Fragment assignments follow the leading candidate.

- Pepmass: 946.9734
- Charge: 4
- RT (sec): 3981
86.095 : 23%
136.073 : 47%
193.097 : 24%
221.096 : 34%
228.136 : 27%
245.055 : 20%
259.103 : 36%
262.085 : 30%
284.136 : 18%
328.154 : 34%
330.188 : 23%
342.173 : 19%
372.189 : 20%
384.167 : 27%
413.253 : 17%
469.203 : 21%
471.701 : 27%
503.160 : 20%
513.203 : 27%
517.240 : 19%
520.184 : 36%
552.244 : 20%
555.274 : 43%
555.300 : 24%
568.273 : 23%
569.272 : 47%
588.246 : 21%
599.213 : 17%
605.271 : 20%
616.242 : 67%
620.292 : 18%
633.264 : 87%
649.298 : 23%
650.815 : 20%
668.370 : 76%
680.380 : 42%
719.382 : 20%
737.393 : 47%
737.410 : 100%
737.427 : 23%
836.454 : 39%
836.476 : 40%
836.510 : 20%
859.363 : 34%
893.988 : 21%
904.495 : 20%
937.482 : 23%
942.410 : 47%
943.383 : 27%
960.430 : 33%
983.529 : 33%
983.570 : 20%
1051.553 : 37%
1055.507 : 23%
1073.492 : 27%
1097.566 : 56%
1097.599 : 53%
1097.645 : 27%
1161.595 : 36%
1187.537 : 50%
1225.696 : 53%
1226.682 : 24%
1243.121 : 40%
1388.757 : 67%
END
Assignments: 680.38 [y6+]; 737.39 [y7+]; 836.45 [y8+]; 983.53 [y9+]; 1097.57 [y10+]; 1388.76 [y12+]; 937.48 [y17++]; 1051.55 [y19++]; 1161.60 [y21++]; 1243.12 [y22++]; 262.09 [b2+]; 520.18 [b5+]; 633.26 [b6+]; 859.36 [b8+]; 1073.49 [b10+]; 1187.54 [b11+]; 719.38 [y7-H2O+]; 245.06 [b2-NH3+]; 503.16 [b5-NH3+]; 569.27 [b6-CH4SO+]; 616.24 [b6-NH3+]; 942.41 [b9-H2O+]; 943.38 [b9-NH3+]; 605.27 [a6+]; 228.14 [internal-NL]; 259.10 [internal-SGN]; 372.19 [internal-SGNL]; 555.27 [internal-PETIN]; 86.10 [imm(L/I)]
Match: NM[Oxidation]SGNLPETINIYGYEVSGNVQYKNFVGTFSVAR
Probability correct: 90%
Mods: oxidation on M2 | Formula: C168H254N44O54S | Monoisotopic mass: 3783.8203 Da | Precursor mass error: +11.7 ppm | Bonds covered: 16 of 33 | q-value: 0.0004

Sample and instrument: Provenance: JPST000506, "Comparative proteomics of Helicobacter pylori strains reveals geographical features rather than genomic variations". Proteins were subjected to digestion with trypsin.